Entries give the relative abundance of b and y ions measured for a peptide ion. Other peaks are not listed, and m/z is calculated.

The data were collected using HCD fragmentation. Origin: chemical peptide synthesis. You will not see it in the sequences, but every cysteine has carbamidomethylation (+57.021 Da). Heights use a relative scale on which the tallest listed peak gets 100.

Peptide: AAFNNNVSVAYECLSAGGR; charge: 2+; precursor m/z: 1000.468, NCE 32
143.081 : 4 (b2)
175.119 : 9 (y1)
232.140 : 5 (y2)
289.162 : 8 (y3)
290.150 : 4 (b3)
360.199 : 27 (y4)
404.193 : 4 (b4)
447.231 : 14 (y5)
560.315 : 8 (y6)
632.279 : 5 (b6)
720.346 : 20 (y7)
731.347 : 7 (b7)
849.388 : 18 (y8)
1012.452 : 32 (y9)
1083.489 : 72 (y10)
1182.557 : 26 (y11)
1269.589 : 100 (y12)
1368.658 : 18 (y13)
1482.701 : 12 (y14)
1596.744 : 7 (y15)

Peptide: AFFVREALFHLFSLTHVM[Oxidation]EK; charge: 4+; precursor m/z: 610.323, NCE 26
330.163 : 1 (y5++)
453.236 : 2 (y11+++)
522.259 : 2 (y4)
554.279 : 2 (y9++)
609.825 : 2 (b10++)
610.821 : 100 (y10++)
659.318 : 1 (y5)
679.350 : 2 (y11++)
740.726 : 5 (y18+++)
1081.583 : 1 (b9)

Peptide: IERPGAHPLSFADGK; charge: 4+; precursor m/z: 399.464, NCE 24
147.113 : 4 (y1)
195.603 : 2 (y4++)
204.134 : 43 (y2)
243.134 : 2 (b2)
269.137 : 1 (y5++)
319.161 : 14 (y3)
353.530 : 2 (b10+++)
381.206 : 20 (b7++)
390.198 : 15 (y4)
399.235 : 3 (b3)
417.721 : 29 (y8++)
429.733 : 8 (b8++)
451.574 : 9 (y13+++)
486.275 : 11 (b9++)
494.588 : 100 (y14+++)
529.791 : 27 (b10++)
537.267 : 7 (y5)
598.807 : 2 (y12++)
603.325 : 10 (b11++)
624.299 : 30 (y6)
624.346 : 7 (b6)
638.844 : 6 (b12++)
737.383 : 5 (y7)
761.405 : 9 (b7)
834.436 : 7 (y8)